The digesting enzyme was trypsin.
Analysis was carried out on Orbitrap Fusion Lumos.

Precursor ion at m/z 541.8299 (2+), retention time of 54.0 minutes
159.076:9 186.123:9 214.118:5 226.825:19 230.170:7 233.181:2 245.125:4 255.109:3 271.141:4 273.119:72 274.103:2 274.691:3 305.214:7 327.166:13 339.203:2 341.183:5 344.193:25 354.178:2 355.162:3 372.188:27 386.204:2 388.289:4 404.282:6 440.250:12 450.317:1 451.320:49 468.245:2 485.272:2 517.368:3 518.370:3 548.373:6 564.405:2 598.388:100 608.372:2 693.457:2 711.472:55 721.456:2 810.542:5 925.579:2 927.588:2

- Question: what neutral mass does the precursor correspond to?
  Take the m/z, subtract 1.00728, multiply what remains by 2, and you get 1081.645 Da.

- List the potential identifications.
  TGNVIFK[+304.2071]
How sure: very high, 98%

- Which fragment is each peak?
  159.076 (b2); 186.123 (int(NV-CO)); 214.118 (int(NV)); 245.125 (a3); 255.109 (b3-H2O); 271.141 (int(GNV)); 273.119 (b3); 305.214 (tag ion); 344.193 (a4); 354.178 (b4-H2O); 355.162 (b4-NH3); 372.188 (b4); 451.320 (y1); 468.245 (b5-NH3); 485.272 (b5); 598.388 (y2); 693.457 (y3-H2O); 711.472 (y3); 810.542 (y4)